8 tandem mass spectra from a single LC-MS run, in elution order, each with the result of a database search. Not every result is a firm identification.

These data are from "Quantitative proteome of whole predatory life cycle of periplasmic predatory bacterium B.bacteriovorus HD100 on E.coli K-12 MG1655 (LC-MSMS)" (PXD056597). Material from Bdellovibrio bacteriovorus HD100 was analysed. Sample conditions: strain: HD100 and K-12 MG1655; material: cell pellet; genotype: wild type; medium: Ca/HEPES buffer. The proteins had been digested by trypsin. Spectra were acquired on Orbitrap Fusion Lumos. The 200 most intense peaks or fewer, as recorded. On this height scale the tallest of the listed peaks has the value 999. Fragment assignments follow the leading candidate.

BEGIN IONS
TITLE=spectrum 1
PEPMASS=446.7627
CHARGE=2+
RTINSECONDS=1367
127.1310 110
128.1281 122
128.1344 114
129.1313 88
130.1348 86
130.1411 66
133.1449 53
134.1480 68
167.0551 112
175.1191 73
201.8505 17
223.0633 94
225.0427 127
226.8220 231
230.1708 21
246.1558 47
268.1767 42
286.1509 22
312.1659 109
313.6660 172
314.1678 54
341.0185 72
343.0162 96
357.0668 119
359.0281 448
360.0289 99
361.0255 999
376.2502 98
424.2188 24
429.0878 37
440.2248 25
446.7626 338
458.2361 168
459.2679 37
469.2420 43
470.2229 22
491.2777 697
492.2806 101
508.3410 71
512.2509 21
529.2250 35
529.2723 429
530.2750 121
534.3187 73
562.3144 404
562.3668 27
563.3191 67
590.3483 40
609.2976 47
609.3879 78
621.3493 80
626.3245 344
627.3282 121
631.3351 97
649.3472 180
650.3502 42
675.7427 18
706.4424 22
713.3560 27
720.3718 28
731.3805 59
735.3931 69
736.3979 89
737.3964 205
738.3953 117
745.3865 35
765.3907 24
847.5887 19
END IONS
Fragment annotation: no assignments
Best candidate: no peptide assigned

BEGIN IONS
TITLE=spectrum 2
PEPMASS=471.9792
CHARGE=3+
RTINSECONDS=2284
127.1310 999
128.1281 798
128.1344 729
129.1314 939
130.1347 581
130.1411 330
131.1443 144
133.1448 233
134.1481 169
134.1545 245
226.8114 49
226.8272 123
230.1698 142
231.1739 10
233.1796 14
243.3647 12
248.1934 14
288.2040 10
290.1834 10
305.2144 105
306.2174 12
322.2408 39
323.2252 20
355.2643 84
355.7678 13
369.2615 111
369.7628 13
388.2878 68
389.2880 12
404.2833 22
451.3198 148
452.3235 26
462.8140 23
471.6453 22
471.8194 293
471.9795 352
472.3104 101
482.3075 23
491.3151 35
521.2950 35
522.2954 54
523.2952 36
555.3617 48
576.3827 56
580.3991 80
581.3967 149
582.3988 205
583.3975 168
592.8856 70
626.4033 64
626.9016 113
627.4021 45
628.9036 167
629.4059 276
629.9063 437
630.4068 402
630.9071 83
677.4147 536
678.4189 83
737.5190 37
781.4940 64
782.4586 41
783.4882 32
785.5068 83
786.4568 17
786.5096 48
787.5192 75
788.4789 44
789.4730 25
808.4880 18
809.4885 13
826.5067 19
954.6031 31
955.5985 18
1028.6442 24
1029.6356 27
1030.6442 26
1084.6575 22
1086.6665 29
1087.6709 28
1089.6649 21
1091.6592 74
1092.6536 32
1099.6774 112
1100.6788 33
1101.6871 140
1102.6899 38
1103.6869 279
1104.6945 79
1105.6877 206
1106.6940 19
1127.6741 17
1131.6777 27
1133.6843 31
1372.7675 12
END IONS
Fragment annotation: no assignments
Best candidate: none found

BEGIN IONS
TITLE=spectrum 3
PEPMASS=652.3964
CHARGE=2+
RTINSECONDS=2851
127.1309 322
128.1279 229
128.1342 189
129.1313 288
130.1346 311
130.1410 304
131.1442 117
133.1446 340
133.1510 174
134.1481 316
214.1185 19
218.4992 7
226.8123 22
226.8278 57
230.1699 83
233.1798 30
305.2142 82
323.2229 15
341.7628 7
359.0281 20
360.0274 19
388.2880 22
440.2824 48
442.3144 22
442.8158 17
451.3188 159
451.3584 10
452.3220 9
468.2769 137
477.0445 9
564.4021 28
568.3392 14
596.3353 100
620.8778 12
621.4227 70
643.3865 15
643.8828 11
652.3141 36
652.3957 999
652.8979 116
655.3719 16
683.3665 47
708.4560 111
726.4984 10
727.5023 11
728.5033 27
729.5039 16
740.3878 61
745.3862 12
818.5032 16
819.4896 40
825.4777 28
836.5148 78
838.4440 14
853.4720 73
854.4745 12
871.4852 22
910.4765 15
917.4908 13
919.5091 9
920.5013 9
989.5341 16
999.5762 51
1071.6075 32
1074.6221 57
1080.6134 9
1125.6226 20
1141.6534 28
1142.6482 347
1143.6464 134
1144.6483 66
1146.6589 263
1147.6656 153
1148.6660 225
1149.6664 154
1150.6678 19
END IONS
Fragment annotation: no assignments
Best candidate: no confident match

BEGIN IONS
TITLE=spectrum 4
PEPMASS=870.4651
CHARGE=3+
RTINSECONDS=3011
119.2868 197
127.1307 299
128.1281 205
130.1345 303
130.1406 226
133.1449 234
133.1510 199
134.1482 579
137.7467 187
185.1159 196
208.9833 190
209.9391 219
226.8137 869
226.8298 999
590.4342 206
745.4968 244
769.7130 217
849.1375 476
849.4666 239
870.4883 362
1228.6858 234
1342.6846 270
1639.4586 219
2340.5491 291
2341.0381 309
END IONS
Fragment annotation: no assignments
Best candidate: unidentified

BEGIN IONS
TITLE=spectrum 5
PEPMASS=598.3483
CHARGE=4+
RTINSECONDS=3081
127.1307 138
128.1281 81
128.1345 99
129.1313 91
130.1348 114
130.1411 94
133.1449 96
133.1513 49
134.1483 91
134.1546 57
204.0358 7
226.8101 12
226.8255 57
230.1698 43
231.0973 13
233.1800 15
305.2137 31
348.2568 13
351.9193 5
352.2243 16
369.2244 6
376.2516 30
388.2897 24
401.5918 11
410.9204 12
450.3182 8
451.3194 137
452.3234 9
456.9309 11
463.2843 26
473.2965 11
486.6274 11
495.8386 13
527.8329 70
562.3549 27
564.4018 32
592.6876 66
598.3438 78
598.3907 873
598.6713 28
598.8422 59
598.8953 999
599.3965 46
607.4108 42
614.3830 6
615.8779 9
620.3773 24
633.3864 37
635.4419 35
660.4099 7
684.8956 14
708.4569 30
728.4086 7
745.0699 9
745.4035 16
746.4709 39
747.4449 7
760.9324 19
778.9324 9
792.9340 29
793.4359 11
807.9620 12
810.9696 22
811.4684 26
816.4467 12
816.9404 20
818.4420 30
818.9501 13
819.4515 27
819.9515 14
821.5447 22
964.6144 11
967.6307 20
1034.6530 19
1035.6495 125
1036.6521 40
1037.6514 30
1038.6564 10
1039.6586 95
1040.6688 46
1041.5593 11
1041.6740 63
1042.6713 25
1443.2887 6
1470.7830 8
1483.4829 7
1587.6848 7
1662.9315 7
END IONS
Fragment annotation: no assignments
Best candidate: unassigned

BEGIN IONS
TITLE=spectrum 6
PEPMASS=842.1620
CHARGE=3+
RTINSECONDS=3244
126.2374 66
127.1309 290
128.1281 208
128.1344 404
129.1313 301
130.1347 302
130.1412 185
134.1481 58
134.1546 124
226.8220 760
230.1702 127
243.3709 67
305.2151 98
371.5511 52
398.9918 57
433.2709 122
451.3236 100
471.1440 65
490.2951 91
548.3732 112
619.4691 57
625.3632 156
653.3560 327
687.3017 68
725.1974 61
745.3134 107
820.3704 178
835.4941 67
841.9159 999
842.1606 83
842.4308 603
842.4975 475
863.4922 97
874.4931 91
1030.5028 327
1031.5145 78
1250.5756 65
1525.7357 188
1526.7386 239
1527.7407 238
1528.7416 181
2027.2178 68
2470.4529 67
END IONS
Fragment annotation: no assignments
Best candidate: unassigned

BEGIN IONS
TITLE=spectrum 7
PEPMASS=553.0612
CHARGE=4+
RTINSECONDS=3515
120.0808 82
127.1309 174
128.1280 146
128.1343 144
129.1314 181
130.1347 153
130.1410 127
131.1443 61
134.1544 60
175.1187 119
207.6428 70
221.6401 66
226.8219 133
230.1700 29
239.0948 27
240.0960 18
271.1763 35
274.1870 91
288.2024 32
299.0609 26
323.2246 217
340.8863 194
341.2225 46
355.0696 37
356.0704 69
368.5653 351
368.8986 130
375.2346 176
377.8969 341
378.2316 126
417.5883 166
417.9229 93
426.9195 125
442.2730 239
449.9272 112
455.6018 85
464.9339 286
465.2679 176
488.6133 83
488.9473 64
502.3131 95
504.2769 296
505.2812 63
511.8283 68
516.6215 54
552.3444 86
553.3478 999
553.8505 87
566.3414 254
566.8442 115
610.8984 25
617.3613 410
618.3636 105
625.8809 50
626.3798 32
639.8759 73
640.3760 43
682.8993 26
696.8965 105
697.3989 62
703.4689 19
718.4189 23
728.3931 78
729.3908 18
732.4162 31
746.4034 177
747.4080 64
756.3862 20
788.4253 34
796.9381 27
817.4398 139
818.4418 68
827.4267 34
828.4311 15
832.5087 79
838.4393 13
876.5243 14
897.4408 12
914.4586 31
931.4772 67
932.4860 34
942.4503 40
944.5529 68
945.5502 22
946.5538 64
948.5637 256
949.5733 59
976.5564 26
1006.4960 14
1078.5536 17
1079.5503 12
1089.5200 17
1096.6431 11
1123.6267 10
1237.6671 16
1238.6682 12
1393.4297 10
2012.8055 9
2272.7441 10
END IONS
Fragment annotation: no assignments
Best candidate: no peptide assigned

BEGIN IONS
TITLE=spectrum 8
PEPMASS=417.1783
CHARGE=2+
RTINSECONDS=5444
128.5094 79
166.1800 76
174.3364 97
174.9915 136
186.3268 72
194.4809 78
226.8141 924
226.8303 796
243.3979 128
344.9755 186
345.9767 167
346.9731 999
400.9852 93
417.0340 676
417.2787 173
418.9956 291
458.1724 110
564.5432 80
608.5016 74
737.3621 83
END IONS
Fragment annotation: no assignments
Best candidate: not identified